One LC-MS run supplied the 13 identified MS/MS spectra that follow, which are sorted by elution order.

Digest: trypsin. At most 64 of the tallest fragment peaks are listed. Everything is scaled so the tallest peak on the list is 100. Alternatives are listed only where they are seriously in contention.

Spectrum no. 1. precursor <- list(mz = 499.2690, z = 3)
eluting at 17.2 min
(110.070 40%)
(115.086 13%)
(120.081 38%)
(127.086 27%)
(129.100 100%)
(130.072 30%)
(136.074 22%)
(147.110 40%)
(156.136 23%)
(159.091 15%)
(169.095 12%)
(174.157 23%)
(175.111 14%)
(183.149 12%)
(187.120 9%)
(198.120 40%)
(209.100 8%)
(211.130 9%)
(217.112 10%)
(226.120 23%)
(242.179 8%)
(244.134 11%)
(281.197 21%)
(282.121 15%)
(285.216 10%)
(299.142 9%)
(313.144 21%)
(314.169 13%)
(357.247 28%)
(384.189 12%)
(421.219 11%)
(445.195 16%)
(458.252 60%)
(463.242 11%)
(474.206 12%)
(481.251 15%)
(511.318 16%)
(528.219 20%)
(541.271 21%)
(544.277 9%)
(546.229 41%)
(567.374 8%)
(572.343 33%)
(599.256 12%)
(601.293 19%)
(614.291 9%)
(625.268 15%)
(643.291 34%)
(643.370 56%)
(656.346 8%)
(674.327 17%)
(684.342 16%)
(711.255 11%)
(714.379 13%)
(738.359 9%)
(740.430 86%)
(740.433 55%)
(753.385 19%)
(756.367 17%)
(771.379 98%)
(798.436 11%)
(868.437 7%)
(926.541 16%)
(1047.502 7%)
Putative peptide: SGHYTPIPAGASPLK, probability 99%
Molecular formula: C68H106N18O20
Calculated monoisotopic mass: 1494.7831 Da
Stretches of unproven order: S1-H3, Y4-T5, G10-S12, P13-L14
Explained peaks:
m/z 110.070: Imm-H
m/z 136.074: Imm-Y
m/z 147.110: y1+
m/z 226.120: internal PAG
m/z 282.121: b3+
m/z 313.144: b6-H2O++
m/z 357.247: y3+
m/z 384.189: internal PAGAS
m/z 528.219: b5-H2O+
m/z 546.229: b5+
m/z 572.343: y6+
m/z 625.268: b6-H2O+
m/z 643.291: b6+
m/z 643.370: y7+
m/z 738.359: b7-H2O+
m/z 740.430: y8+
m/z 756.367: b7+

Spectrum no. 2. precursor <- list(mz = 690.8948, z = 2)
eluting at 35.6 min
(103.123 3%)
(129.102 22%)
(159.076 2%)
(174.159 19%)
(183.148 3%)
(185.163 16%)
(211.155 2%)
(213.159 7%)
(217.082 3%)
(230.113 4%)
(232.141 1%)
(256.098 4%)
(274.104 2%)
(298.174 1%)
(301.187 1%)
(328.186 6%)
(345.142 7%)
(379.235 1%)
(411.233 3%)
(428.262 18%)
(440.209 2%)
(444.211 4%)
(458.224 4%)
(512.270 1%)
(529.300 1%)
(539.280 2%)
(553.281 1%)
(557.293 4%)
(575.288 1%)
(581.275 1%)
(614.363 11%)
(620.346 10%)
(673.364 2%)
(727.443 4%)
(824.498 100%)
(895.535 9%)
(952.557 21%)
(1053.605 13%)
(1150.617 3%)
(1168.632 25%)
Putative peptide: VLDTGAPISVPVGR, probability 99%
Molecular formula: C61H105N17O19
Calculated monoisotopic mass: 1379.7773 Da
Stretches of unproven order: V1-L2, S9-V10, P11-V12, G13-R14
Explained peaks:
m/z 159.076: internal TG
m/z 185.163: a2+
m/z 213.159: b2+
m/z 217.082: internal DT
m/z 230.113: internal TGA
m/z 232.141: y2+
m/z 274.104: internal DTG
m/z 298.174: internal PIS
m/z 328.186: b3+
m/z 345.142: internal DTGA
m/z 411.233: y4-NH3+
m/z 428.262: y4+
m/z 529.300: a6+
m/z 539.280: b6-H2O+
m/z 557.293: b6+
m/z 614.363: y6+
m/z 727.443: y7+
m/z 824.498: y8+
m/z 895.535: y9+
m/z 952.557: y10+
m/z 1053.605: y11+
m/z 1150.617: y12-H2O+
m/z 1168.632: y12+

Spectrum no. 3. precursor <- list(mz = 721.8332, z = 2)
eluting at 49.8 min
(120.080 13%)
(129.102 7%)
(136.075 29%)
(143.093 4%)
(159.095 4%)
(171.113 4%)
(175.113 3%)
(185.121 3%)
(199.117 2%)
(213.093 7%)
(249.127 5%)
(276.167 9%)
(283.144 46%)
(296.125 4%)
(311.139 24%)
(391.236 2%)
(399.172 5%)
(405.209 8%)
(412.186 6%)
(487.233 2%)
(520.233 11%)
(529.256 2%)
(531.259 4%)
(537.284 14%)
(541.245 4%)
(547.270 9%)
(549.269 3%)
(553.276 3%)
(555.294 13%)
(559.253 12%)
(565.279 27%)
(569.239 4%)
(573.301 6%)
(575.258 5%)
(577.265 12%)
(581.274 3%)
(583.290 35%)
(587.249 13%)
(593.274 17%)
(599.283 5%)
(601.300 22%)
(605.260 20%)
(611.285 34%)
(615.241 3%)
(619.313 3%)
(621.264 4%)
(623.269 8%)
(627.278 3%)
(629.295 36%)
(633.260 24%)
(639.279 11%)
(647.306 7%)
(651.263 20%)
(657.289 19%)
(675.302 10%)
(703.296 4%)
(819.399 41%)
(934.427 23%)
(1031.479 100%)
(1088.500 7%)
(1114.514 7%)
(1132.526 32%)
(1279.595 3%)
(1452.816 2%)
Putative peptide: YFTPDWLDETR, probability 99%
Molecular formula: C67H91N15O21
Calculated monoisotopic mass: 1441.6514 Da
Stretches of unproven order: W6-L7, T10-R11
Explained peaks:
m/z 120.080: Imm-F
m/z 136.075: Imm-Y
m/z 276.167: y2+
m/z 283.144: a2+
m/z 311.139: b2+
m/z 405.209: y3+
m/z 412.186: b3+
m/z 520.233: y4+
m/z 627.278: internal PDWLD
m/z 819.399: y6+
m/z 934.427: y7+
m/z 1031.479: y8+
m/z 1114.514: y9-H2O+
m/z 1132.526: y9+
m/z 1279.595: y10+

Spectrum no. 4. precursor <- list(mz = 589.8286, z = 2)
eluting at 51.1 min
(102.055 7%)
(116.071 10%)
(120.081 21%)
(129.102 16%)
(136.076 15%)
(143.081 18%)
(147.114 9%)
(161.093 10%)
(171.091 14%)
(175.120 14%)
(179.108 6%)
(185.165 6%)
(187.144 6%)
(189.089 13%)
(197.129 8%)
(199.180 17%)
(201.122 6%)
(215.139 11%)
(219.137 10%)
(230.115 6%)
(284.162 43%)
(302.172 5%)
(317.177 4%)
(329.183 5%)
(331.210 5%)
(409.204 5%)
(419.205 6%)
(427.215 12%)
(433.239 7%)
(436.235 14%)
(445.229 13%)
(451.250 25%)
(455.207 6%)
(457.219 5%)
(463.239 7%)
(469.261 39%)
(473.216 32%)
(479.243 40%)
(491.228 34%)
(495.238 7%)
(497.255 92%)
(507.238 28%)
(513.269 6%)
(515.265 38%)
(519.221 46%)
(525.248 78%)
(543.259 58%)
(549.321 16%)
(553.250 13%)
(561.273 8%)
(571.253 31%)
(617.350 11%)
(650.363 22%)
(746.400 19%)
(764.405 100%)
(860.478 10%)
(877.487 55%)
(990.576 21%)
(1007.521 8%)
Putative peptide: STLINTLFNR, probability 99%
Molecular formula: C52H87N15O16
Calculated monoisotopic mass: 1177.6455 Da
Stretches of unproven order: S1-T2, F8-N9
Explained peaks:
m/z 120.081: Imm-F
m/z 161.093: a2+
m/z 175.120: y1+
m/z 189.089: b2+
m/z 284.162: b3-H2O+
m/z 302.172: b3+
m/z 317.177: y5-NH3++
m/z 329.183: internal INT
m/z 419.205: y3-NH3+
m/z 436.235: y3+
m/z 549.321: y4+
m/z 650.363: y5+
m/z 746.400: y6-H2O+
m/z 764.405: y6+
m/z 860.478: y7-NH3+
m/z 877.487: y7+
m/z 990.576: y8+

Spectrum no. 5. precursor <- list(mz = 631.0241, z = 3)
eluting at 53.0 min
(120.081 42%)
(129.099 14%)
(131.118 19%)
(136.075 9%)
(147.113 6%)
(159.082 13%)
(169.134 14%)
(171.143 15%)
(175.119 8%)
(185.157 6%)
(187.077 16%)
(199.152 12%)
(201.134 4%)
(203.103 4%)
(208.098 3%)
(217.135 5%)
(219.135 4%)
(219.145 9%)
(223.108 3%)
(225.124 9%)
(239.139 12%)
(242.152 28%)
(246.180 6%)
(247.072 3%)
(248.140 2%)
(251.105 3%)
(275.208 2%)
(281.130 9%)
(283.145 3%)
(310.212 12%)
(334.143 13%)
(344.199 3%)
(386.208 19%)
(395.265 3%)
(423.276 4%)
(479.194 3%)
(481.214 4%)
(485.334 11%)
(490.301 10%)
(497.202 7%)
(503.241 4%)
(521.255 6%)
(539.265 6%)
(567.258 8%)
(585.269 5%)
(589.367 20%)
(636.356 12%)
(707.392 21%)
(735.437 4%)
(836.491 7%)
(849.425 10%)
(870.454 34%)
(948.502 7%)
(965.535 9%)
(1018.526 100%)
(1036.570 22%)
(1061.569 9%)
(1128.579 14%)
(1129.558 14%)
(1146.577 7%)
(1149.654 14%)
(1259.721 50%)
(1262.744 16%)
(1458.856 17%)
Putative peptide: GEFVPVLLAETSYPIKK, probability 99%
Molecular formula: C90H143N19O25
Calculated monoisotopic mass: 1890.0503 Da
Stretches of unproven order: G1-F3, P5-V6, S12-I15
Explained peaks:
m/z 120.081: Imm-F
m/z 136.075: Imm-Y
m/z 147.113: y1+
m/z 275.208: y2+
m/z 310.212: internal PVL
m/z 334.143: b3+
m/z 344.199: internal FVP
m/z 735.437: y6+
m/z 836.491: y7+
m/z 948.502: y8-NH3+
m/z 965.535: y8+
m/z 1036.570: y9+
m/z 1149.654: y10+
m/z 1262.744: y11+
m/z 1458.856: y13+

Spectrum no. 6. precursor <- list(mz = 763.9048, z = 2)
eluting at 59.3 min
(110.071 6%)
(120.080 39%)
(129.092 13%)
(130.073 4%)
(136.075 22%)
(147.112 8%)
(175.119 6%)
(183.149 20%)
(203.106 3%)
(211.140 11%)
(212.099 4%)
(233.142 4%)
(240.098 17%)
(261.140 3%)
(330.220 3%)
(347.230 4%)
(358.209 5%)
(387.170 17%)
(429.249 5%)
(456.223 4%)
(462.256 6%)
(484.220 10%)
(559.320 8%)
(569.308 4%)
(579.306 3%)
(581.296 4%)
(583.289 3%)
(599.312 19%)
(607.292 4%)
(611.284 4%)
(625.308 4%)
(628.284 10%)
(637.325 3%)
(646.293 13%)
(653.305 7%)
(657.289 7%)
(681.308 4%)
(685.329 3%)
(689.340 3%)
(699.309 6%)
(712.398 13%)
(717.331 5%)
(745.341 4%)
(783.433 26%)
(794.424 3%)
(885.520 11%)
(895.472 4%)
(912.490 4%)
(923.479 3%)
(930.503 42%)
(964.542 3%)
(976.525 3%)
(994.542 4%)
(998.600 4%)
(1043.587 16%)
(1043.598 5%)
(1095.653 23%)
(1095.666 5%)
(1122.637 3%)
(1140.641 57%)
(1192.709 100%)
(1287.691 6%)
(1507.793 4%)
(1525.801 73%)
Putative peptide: (-17.03)-QQFPLFAIHDTVK, probability 99%
Molecular formula: C73H107N17O19
Calculated monoisotopic mass: 1525.7929 Da
Stretches of unproven order: Q1-Q2, T11-V12
Explained peaks:
m/z 110.071: Imm-H
m/z 120.080: Imm-F
m/z 147.112: y1+
m/z 212.099: a2+
m/z 240.098: b2+
m/z 347.230: y3+
m/z 387.170: b3+
m/z 429.249: internal PLFA
m/z 456.223: a4+
m/z 462.256: y4+
m/z 484.220: b4+
m/z 581.296: y5-H2O+
m/z 599.312: y5+
m/z 712.398: y6+
m/z 783.433: y7+
m/z 912.490: y8-H2O+
m/z 930.503: y8+
m/z 1043.587: y9+
m/z 1122.637: y10-H2O+
m/z 1140.641: y10+
m/z 1287.691: y11+

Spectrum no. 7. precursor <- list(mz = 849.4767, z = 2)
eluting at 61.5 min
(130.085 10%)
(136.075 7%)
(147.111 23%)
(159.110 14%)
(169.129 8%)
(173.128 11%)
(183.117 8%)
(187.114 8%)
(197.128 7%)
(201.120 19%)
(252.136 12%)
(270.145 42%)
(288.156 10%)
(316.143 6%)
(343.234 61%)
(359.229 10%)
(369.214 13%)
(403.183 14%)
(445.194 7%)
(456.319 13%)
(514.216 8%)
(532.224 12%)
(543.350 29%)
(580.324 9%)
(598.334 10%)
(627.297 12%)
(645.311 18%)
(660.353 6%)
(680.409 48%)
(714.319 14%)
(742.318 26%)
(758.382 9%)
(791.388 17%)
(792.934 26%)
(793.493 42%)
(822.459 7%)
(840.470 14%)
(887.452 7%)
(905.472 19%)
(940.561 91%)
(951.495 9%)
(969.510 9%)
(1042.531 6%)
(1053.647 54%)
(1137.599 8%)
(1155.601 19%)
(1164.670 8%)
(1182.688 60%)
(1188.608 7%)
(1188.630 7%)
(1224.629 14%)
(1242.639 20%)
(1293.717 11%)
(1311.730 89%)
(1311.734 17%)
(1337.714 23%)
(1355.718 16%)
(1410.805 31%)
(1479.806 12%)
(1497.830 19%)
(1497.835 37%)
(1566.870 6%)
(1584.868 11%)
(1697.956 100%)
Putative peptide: ISSVEEIFLHSLPVK, probability 99%
Molecular formula: C79H128N18O23
Calculated monoisotopic mass: 1696.9400 Da
Stretches of unproven order: P13-V14
Explained peaks:
m/z 130.085: y1-NH3+
m/z 147.111: y1+
m/z 173.128: a2+
m/z 197.128: internal PV
m/z 201.120: b2+
m/z 270.145: b3-H2O+
m/z 288.156: b3+
m/z 343.234: y3+
m/z 369.214: b4-H2O+
m/z 403.183: internal SSVE
m/z 445.194: internal SVEE
m/z 456.319: y4+
m/z 543.350: y5+
m/z 627.297: b6-H2O+
m/z 645.311: b6+
m/z 680.409: y6+
m/z 792.934: y14++
m/z 793.493: y7+
m/z 840.470: parent-H2O++
m/z 887.452: b8-H2O+
m/z 905.472: b8+
m/z 940.561: y8+
m/z 1053.647: y9+
m/z 1137.599: b10-H2O+
m/z 1155.601: b10+
m/z 1164.670: y10-H2O+
m/z 1182.688: y10+
m/z 1224.629: b11-H2O+
m/z 1242.639: b11+
m/z 1293.717: y11-H2O+
m/z 1311.730: y11+
m/z 1337.714: b12-H2O+
m/z 1355.718: b12+
m/z 1410.805: y12+
m/z 1479.806: y13-H2O+
m/z 1497.830: y13+
m/z 1566.870: y14-H2O+
m/z 1584.868: y14+
m/z 1697.956: parent+

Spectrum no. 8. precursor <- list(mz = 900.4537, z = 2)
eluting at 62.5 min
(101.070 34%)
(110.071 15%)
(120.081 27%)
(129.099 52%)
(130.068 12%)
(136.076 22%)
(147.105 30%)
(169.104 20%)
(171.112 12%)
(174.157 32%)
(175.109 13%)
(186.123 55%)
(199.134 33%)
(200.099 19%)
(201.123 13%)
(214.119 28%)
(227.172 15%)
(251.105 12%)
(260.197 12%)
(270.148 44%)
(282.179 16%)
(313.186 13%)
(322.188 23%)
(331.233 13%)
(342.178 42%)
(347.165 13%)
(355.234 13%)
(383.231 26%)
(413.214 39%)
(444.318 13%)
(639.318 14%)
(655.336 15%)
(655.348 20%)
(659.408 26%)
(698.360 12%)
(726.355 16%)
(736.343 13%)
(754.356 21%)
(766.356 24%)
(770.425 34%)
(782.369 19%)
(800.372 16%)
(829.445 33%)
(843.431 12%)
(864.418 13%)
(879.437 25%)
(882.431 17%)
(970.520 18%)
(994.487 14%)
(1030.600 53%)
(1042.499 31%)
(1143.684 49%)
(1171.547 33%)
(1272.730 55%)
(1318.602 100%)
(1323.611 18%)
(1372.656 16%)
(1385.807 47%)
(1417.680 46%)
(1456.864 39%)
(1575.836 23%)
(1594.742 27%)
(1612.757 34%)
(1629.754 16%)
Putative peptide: TPALVFEYINNTDFR, probability 99%
Molecular formula: C83H122N20O25
Calculated monoisotopic mass: 1798.8890 Da
Stretches of unproven order: T1-A3, N10-D13, F14-R15
Explained peaks:
m/z 120.081: Imm-F
m/z 136.076: Imm-Y
m/z 171.112: a2+
m/z 270.148: b3+
m/z 322.188: y2+
m/z 342.178: internal INN
m/z 355.234: a4+
m/z 383.231: b4+
m/z 766.356: y6+
m/z 879.437: y7+
m/z 1042.499: y8+
m/z 1171.547: y9+
m/z 1318.602: y10+
m/z 1417.680: y11+

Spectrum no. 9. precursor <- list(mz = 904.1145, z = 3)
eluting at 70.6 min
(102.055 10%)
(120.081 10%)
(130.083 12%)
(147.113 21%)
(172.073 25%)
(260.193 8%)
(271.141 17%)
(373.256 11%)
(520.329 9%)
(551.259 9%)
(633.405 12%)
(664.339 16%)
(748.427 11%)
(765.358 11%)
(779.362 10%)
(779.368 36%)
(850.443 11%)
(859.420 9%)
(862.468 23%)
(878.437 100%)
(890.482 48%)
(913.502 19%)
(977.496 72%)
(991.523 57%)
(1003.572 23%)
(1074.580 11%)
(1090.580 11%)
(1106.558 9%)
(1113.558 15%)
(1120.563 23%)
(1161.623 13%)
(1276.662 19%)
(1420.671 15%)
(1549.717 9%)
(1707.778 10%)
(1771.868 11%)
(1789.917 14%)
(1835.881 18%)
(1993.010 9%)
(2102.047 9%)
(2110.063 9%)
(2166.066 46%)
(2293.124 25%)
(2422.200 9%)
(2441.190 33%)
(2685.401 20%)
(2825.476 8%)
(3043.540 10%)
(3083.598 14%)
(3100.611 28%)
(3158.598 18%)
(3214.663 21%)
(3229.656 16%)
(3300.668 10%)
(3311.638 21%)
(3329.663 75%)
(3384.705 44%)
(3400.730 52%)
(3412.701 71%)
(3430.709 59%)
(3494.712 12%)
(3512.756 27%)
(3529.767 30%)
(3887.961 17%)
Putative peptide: GNVFQGM(+15.99)GDKPSSIDSAISEVSDLLK, probability 90%
Molecular formula: C115H188N30O43S
Calculated monoisotopic mass: 2709.3167 Da
Stretches of unproven order: G1-N2, Q5-I14, S16-A17, S19-L24
Explained peaks:
m/z 102.055: Imm-E
m/z 120.081: Imm-F
m/z 147.113: y1+
m/z 172.073: b2+
m/z 260.193: y2+
m/z 271.141: b3+
m/z 890.482: y8+
m/z 1003.572: y9+
m/z 1161.623: y11+
m/z 1276.662: y12+
m/z 1549.717: b15+
m/z 1707.778: b17+
m/z 2293.124: y22+
m/z 2422.200: y23-H2O+

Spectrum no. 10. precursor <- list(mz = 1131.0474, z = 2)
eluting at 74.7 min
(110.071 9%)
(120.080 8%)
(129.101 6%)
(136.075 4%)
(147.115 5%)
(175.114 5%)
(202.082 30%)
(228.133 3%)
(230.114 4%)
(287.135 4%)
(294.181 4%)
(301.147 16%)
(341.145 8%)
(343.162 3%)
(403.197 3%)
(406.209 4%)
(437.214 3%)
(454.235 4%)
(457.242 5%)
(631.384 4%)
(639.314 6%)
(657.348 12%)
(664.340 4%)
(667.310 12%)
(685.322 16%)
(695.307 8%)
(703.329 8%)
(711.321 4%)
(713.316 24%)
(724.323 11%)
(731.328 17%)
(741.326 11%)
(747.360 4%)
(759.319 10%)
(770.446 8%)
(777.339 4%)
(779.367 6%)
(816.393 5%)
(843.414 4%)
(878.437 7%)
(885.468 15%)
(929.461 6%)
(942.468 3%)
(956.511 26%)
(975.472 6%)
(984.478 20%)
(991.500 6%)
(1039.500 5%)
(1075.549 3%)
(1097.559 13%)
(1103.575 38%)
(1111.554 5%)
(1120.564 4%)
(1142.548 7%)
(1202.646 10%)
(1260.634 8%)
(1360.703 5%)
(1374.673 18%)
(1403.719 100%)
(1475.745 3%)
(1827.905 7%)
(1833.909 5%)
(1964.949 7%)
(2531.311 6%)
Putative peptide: TAGGFPDQINYIFLGDYVDR, probability 90%
Molecular formula: C104H149N25O32
Calculated monoisotopic mass: 2260.0800 Da
Stretches of unproven order: T1-G3, P6-I9, F13-L14, D16-R20
Explained peaks:
m/z 120.080: Imm-F
m/z 136.075: Imm-Y
m/z 230.114: b3+
m/z 287.135: b4+
m/z 667.310: y5+
m/z 724.323: y6+
m/z 984.478: y8+
m/z 1097.559: y9+
m/z 1260.634: y10+
m/z 1374.673: y11+
m/z 1827.905: y15+

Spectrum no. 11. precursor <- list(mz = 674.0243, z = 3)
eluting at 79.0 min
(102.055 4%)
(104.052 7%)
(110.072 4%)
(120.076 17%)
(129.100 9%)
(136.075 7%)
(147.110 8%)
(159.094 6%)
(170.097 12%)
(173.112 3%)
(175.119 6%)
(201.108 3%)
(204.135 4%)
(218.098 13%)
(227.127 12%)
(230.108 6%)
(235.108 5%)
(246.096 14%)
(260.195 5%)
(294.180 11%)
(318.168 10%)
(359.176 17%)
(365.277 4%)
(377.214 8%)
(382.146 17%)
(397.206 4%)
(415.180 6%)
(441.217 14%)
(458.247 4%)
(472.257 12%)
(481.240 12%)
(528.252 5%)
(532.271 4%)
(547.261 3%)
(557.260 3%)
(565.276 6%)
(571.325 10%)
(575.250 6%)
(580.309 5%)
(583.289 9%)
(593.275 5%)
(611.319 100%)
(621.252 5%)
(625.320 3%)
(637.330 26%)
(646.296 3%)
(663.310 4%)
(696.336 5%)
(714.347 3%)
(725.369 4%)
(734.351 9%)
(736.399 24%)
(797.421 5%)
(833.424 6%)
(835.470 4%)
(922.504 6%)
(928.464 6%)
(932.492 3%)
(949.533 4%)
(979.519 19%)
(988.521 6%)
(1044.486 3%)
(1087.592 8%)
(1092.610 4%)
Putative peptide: NMIIVPEMIGSVVGVYNGK, probability 99%
Molecular formula: C90H150N22O26S2
Calculated monoisotopic mass: 2019.0533 Da
Stretches of unproven order: N1-I3, P6-E7, Y16-N17
Explained peaks:
m/z 102.055: Imm-E
m/z 104.052: Imm-M
m/z 136.075: Imm-Y
m/z 147.110: y1+
m/z 204.135: y2+
m/z 218.098: a2+
m/z 359.176: b3+
m/z 472.257: b4+
m/z 481.240: y4+
m/z 528.252: internal PEMIG
m/z 571.325: b5+
m/z 580.309: y5+
m/z 637.330: y6+
m/z 725.369: y14++
m/z 736.399: y7+
m/z 797.421: b7+
m/z 835.470: y8+
m/z 922.504: y9+
m/z 928.464: b8+
m/z 979.519: y10+
m/z 1092.610: y11+

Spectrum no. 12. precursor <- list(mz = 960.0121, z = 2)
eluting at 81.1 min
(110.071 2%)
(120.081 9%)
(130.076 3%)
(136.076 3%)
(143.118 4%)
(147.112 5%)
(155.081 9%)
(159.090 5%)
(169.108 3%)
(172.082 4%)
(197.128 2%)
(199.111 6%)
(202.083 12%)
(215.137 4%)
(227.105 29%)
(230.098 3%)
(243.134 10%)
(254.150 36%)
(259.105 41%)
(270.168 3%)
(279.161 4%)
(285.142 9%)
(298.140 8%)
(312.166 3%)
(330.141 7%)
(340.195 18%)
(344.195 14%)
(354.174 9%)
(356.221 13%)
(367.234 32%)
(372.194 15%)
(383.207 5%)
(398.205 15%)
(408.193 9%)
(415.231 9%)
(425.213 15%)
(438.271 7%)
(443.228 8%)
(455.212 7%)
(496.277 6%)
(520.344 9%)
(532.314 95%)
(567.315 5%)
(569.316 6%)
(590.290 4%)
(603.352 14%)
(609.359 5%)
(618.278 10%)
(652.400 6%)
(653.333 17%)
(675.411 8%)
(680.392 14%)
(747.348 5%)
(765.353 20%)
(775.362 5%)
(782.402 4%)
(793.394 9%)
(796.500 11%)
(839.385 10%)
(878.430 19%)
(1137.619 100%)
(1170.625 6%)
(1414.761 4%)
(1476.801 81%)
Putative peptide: SNGLAPEIPEDLYFLIK, probability 99%
Molecular formula: C90H139N19O27
Calculated monoisotopic mass: 1918.0088 Da
Stretches of unproven order: S1-N2, P6-I8, P9-D11, L12-Y13, F14-I16
Explained peaks:
m/z 120.081: Imm-F
m/z 136.076: Imm-Y
m/z 147.112: y1+
m/z 202.083: b2+
m/z 259.105: b3+
m/z 298.140: internal APE
m/z 344.195: a4+
m/z 354.174: b4-H2O+
m/z 372.194: b4+
m/z 415.231: a5+
m/z 425.213: b5-H2O+
m/z 443.228: b5+
m/z 455.212: internal IPED
m/z 520.344: y4+
m/z 569.316: y9++
m/z 618.278: internal PEDLY
m/z 765.353: internal PEDLYF
m/z 782.402: b8+
m/z 796.500: y6+
m/z 1137.619: y9+
m/z 1476.801: y12+

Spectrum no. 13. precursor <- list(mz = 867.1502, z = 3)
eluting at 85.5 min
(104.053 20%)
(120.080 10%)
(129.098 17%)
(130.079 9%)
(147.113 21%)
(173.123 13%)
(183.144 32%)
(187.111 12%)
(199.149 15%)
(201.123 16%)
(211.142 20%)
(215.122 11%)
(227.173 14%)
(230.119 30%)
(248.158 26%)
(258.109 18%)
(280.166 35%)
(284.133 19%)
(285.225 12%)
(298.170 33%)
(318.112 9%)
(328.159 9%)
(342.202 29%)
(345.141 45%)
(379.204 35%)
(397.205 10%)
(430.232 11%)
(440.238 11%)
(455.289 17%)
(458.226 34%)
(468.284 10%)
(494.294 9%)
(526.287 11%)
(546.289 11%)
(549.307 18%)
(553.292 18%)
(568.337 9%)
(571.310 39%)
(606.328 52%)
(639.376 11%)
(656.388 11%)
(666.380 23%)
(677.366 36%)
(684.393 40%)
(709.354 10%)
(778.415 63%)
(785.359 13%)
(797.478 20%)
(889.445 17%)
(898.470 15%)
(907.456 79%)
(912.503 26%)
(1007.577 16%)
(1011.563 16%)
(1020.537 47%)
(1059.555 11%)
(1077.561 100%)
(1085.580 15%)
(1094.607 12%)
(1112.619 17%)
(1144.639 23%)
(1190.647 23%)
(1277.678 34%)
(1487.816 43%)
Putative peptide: TQDLLLLDVTPLSLGIETAGGIMTK, probability 99%
Molecular formula: C115H199N27O38S
Calculated monoisotopic mass: 2598.4190 Da
Stretches of unproven order: T1-D3, P11-L12, G21-I22
Explained peaks:
m/z 104.053: Imm-M
m/z 147.113: y1+
m/z 201.123: internal VT
m/z 227.173: internal LL
m/z 248.158: y2+
m/z 342.202: internal DLL
m/z 345.141: b3+
m/z 379.204: y3+
m/z 430.232: a4+
m/z 455.289: internal DLLL
m/z 458.226: b4+
m/z 468.284: internal PLSLG
m/z 549.307: y5+
m/z 571.310: b5+
m/z 606.328: y6+
m/z 666.380: b6-H2O+
m/z 677.366: y7+
m/z 684.393: b6+
m/z 778.415: y8+
m/z 797.478: b7+
m/z 889.445: y9-H2O+
m/z 907.456: y9+
m/z 912.503: b8+
m/z 1011.563: b9+
m/z 1020.537: y10+
m/z 1059.555: y11-H2O+
m/z 1077.561: y11+
m/z 1094.607: b10-H2O+
m/z 1112.619: b10+
m/z 1190.647: y12+
m/z 1277.678: y13+
m/z 1487.816: y15+